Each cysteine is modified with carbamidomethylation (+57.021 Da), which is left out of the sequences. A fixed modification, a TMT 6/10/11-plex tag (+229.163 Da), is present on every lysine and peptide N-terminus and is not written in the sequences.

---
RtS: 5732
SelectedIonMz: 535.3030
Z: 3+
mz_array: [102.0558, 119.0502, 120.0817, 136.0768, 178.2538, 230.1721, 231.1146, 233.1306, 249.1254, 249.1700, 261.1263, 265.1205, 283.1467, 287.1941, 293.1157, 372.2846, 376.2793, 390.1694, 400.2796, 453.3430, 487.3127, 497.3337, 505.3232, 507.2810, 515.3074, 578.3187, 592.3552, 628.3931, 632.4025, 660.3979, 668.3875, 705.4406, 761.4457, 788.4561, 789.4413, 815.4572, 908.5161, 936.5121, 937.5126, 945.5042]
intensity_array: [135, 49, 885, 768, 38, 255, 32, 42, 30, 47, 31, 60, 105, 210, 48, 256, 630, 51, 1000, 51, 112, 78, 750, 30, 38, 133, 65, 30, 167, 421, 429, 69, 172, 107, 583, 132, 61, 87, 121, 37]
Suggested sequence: GLPYEFYEK
Posterior probability: 99%
Modifications: only the fixed ones | Formula: C72[13C]8H116N12[15N]2O20 | Explained intensity: 88% | Bonds covered: 8 of 8 | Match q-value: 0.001 | Protein match: Acetate kinase (ackA, B8FRT2) | Protein positions: 163-171 | Protein's organism: Desulfitobacterium hafniense | Cleavage: one end was not made by the enzyme
Peak labels: 102.0558 -> immonium E | 120.0817 -> immonium F | 136.0768 -> immonium Y | 230.1721 -> whole tag | 233.1306 -> int PY-CO | 261.1263 -> int PY | 265.1205 -> int YE-CO | 287.1941 -> b1 | 293.1157 -> int YE | 372.2846 -> a2 | 376.2793 -> y1 | 390.1694 -> int PYE | 400.2796 -> b2 | 487.3127 -> y2-H2O | 497.3337 -> b3 | 505.3232 -> y2 | 632.4025 -> a4 | 660.3979 -> b4 | 668.3875 -> y3 | 761.4457 -> a5 | 789.4413 -> b5 | 815.4572 -> y4 | 908.5161 -> a6 | 936.5121 -> b6

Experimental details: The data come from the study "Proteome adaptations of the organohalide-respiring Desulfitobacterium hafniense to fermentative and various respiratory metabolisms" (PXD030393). The origin of the sample is Desulfitobacterium hafniense DCB-2. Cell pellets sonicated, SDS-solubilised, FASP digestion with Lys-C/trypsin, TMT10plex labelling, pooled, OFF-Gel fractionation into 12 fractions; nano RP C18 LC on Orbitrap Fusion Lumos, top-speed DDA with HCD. Recorded for this sample: strain: DCB-2; material: cells; extract: OFF-Gel peptide fraction; fraction: 03. The proteins underwent trypsin digestion. Instrument: Orbitrap Fusion Lumos (fragmentation by HCD).